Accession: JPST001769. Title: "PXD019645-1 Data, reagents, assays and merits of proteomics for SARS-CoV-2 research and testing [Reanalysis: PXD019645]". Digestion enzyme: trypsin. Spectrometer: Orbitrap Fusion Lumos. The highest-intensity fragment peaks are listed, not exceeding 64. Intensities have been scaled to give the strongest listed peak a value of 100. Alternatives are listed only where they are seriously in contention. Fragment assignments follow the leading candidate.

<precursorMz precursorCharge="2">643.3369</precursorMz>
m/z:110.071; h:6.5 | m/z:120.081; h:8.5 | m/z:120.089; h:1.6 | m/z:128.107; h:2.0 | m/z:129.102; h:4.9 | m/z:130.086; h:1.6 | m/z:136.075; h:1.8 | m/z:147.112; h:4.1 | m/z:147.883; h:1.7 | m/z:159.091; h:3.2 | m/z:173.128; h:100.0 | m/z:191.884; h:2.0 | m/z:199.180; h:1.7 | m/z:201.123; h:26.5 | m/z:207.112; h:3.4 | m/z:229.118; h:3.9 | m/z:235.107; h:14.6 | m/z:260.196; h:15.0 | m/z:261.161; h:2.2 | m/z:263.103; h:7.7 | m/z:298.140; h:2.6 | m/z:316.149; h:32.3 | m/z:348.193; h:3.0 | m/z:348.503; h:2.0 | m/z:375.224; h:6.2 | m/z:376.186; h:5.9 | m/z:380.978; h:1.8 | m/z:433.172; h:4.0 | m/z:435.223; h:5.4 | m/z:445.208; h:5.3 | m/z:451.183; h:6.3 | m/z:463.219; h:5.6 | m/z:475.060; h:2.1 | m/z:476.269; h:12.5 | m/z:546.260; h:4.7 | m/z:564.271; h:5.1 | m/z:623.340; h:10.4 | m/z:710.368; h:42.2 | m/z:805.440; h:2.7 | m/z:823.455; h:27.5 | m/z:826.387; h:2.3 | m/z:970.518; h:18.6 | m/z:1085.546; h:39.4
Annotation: 147.112 is y1; 260.196 is y2; 375.224 is y3; 476.269 is y4; 623.340 is y5; 710.368 is y6; 823.455 is y7; 970.518 is y8; 1085.546 is y9; 201.123 is b2; 316.149 is b3; 463.219 is b4; 129.102 is y1-H2O; 130.086 is y1-NH3; 805.440 is y7-H2O; 298.140 is b3-H2O; 445.208 is b4-H2O; 173.128 is a2; 435.223 is a4; 207.112 is int. SF-CO; 229.118 is int. LD; 235.107 is int. SF; 261.161 is int. FL; 263.103 is int. DF; 348.193 is int. FLS; 376.186 is int. LDF; 451.183 is int. SFTD; 120.081 is immonium F
Top candidate: SLDFLSFTDLK (confidence 99%)
Formula: C60H92N12O19
Theoretical neutral mass: 1284.6602 Da
Mass error: -0.7 ppm
Share of listed intensity explained: 91%
Bonds covered: 9 of 10
Measured neutral mass: 1284.659 Da